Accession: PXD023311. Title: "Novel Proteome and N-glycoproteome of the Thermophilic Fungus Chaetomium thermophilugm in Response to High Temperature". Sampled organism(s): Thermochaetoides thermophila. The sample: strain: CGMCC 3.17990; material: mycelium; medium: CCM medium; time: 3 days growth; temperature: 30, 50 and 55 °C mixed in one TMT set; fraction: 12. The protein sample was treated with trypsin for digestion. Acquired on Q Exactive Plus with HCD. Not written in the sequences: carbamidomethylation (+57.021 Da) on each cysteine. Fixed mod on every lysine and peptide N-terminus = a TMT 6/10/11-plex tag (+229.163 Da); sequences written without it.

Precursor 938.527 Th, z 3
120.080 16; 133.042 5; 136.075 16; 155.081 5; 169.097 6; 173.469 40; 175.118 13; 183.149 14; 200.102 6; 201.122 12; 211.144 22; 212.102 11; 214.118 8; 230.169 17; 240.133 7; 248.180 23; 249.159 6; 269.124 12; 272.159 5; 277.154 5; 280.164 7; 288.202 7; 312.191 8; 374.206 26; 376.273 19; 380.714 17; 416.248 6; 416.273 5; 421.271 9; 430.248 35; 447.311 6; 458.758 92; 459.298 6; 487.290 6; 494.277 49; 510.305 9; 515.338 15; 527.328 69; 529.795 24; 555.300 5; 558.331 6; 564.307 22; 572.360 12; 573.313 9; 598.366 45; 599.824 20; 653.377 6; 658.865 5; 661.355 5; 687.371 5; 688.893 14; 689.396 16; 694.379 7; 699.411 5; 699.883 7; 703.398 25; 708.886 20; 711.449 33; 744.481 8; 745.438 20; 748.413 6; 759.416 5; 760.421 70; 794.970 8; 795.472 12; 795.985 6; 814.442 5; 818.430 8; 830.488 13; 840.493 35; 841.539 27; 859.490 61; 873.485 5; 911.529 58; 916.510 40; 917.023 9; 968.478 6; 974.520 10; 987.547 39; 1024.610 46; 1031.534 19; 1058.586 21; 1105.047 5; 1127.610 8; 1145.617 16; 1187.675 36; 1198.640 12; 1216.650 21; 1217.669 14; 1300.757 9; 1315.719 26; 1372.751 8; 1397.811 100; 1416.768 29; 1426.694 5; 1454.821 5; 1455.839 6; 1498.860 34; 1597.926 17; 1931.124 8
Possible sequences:
* SVVGMGVGAASAVTPLYLAELAPAAIR | 0.99
Mods: only the fixed ones | Explained intensity: 60% | Cleavages seen: 23 of 26 | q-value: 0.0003 | Protein: Putative transporter protein (CTHT_0004540, G0RXW6) | Residues: 163-189 | Species: Chaetomium thermophilum
Assignments: 136.08: immonium Y, 169.10: internal AP, 175.12: y1+, 183.15: internal PL-CO, 200.10: internal GAA, 201.12: internal VT, 211.14: internal PL, 214.12: internal GVG, 230.17: intact tag, 240.13: internal APA, 249.16: internal LY-CO, 272.16: internal AVT, 277.15: internal LY, 288.20: y2+, 312.19: internal TPL, 374.21: internal PLY, 416.27: b2+, 487.29: internal PLYL, 510.31: y5-NH3+, 515.34: b3+, 527.33: y5+, 558.33: internal PLYLA, 572.36: b4+, 598.37: y6+, 687.37: internal PLYLAE, 699.41: y13++, 703.40: b5+, 711.45: y7+, 760.42: b6+, 840.49: y8+, 859.49: b7+, 911.53: y9+, 916.51: b8+, 987.55: b9+, 1024.61: y10+, 1058.59: b10+, 1127.61: b11-H2O+, 1145.62: b11+, 1187.68: y11+, 1198.64: b12-H2O+, 1216.65: b12+, 1300.76: y12+, 1315.72: b13+, 1397.81: y13+, 1416.77: b14+, 1498.86: y14+, 1597.93: y15+